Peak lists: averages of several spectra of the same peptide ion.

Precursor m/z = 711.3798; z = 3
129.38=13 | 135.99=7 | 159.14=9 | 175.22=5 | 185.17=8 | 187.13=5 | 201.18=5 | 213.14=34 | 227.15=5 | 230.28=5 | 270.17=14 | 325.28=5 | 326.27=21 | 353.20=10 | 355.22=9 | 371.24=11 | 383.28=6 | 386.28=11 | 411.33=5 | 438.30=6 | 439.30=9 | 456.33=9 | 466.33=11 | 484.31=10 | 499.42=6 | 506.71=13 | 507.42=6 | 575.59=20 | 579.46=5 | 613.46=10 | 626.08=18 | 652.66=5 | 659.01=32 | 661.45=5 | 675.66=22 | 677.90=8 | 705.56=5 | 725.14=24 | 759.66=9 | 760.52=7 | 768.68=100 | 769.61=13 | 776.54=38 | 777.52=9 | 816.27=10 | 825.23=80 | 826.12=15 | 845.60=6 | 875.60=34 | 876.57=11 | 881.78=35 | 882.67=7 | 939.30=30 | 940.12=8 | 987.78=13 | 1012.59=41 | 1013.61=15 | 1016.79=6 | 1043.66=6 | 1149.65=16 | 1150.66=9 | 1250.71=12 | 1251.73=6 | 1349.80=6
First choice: TGPDLLSVVTHHVYNLGPGR (firm, 99%)
Elemental formula: C95H150N28O28; Intensity explained: 74%; Backbone bonds with an ion: 17 of 19; Order taken from the database: G17-G19
Assignments: 135.99 imm Y; 159.14 b2; 175.22 y1; 353.20 b4-H2O; 371.24 b4; 386.28 y4; 438.30 y8++; 456.33 a5; 466.33 b5-H2O; 484.31 b5; 499.42 y5; 575.59 y10++; 579.46 b6-H2O; 613.46 y6; 626.08 y11++; 659.01 y18+++; 675.66 y12++; 677.90 y19+++; 705.56 prec-H2O+++; 725.14 y13++; 759.66 y14-H2O++; 768.68 y14++; 776.54 y7; 777.52 y7 isotope; 825.23 y15++; 875.60 y8; 876.57 y8 isotope; 881.78 y16++; 939.30 y17++; 987.78 y18++; 1012.59 y9; 1013.61 y9 isotope; 1149.65 y10; 1150.66 y10 isotope; 1250.71 y11; 1251.73 y11 isotope; 1349.80 y12

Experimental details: The sample was sourced from Zea mays. Fragmented using HCD. The fragment scans are low resolution (about ±0.5 m/z).